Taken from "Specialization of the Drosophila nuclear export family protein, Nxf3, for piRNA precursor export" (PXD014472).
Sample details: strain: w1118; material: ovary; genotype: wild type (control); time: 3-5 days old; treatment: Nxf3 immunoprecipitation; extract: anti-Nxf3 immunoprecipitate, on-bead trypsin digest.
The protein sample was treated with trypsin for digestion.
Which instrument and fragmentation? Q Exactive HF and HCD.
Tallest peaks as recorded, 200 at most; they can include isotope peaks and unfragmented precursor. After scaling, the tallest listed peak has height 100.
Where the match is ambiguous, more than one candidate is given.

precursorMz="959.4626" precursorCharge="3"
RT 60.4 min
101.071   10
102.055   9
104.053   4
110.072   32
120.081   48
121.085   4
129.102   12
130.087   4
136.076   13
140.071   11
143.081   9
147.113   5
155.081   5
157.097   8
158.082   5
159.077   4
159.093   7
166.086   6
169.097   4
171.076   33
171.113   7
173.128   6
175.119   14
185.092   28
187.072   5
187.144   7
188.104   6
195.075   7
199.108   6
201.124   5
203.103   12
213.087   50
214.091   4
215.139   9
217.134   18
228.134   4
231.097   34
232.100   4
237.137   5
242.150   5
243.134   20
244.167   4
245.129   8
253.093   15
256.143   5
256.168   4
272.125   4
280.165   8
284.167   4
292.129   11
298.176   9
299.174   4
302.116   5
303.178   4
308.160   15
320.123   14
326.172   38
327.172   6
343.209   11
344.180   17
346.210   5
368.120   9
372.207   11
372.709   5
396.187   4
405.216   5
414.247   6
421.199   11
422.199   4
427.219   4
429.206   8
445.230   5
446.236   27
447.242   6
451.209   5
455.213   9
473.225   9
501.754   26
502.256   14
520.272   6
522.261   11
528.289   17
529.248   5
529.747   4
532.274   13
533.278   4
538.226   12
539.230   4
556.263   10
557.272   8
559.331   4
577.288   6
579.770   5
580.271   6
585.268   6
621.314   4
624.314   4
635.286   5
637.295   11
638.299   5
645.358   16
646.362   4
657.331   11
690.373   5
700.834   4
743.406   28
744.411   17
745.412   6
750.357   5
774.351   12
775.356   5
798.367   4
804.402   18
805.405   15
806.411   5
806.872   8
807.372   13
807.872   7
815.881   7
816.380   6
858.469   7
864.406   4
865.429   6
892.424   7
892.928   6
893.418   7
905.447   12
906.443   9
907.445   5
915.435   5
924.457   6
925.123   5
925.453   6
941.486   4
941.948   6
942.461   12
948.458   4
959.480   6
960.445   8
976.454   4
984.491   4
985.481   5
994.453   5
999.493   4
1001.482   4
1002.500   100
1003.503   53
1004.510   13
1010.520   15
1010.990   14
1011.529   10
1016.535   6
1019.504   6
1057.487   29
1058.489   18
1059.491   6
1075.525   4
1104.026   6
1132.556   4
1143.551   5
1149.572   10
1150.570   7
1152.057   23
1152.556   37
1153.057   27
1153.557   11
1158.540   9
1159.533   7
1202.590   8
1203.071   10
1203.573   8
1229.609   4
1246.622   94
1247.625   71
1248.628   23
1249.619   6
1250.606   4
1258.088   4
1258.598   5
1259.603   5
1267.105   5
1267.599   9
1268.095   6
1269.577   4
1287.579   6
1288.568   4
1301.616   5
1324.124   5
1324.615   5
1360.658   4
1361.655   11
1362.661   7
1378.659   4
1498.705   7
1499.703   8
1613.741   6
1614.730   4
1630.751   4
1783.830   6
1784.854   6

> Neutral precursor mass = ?
It is 2875.366 Da, since (m/z − 1.00728) × 3 gives that value.

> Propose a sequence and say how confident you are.
ETIETPWHVGIDHDPFPTFENAPAR - 99%

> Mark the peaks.
102.055 a1, 110.072 imm. H, 120.081 imm. F, 121.085 imm. F M+1, 129.102 internal VG-CO, 157.097 internal VG, 159.093 imm. W, 169.097 internal AP, 171.113 internal GI, 175.119 y1, 187.144 internal TI-CO, 199.108 internal TP, 203.103 a2, 213.087 b2-H2O, 214.091 b2-H2O M+1, 215.139 internal TI, 217.134 internal PF-CO, 231.097 b2, 232.100 b2 M+1, 237.137 internal HV, 243.134 internal IE, 245.129 internal PF, 253.093 internal DH, 326.172 b3-H2O, 327.172 b3-H2O M+1, 343.209 y3, 344.180 b3, 368.120 internal DHD, 414.247 y4, 421.199 internal PWH, 422.199 internal PWH M+1, 445.230 a4, 455.213 b4-H2O, 473.225 b4, 501.754 y9^2, 502.256 y9^2 M+1, 528.289 y5, 556.263 b5-H2O, 577.288 internal PWHVG, 657.331 y6, 690.373 internal PWHVGI, 798.367 y14-H2O^2, 804.402 y7, 805.405 y7 M+1, 806.411 y7 M+2, 806.872 b14-H2O^2, 807.372 y14^2, 807.872 y14^2 M+1, 815.881 b14^2, 816.380 b14^2 M+1, 864.406 b15^2, 892.424 y16^2, 892.928 y16^2 M+1, 905.447 y8, 906.443 y8 M+1, 907.445 y8 M+2, 941.948 y17^2, 976.454 b8-H2O, 984.491 y9-H2O, 985.481 y9-NH3, 994.453 b8, 1001.482 y18-H2O^2, 1002.500 y9, 1003.503 y9 M+1, 1004.510 y9 M+2, 1075.525 b9-H2O, 1132.556 b10-H2O, 1143.551 y20-NH3^2, 1149.572 y10, 1150.570 y10 M+1, 1152.057 y20^2, 1152.556 y20^2 M+1, 1153.057 y20^2 M+2, 1153.557 y20^2 M+3, 1202.590 y21^2, 1229.609 y11-NH3, 1246.622 y11, 1247.625 y11 M+1, 1248.628 y11 M+2, 1258.088 y22-H2O^2, 1258.598 y22-H2O^2 M+1, 1267.105 y22^2, 1267.599 b22^2, 1268.095 b22^2 M+1, 1360.658 b12-H2O, 1361.655 y12, 1362.661 y12 M+1, 1378.659 b12, 1498.705 y13, 1499.703 y13 M+1, 1613.741 y14, 1630.751 b14, 1783.830 y16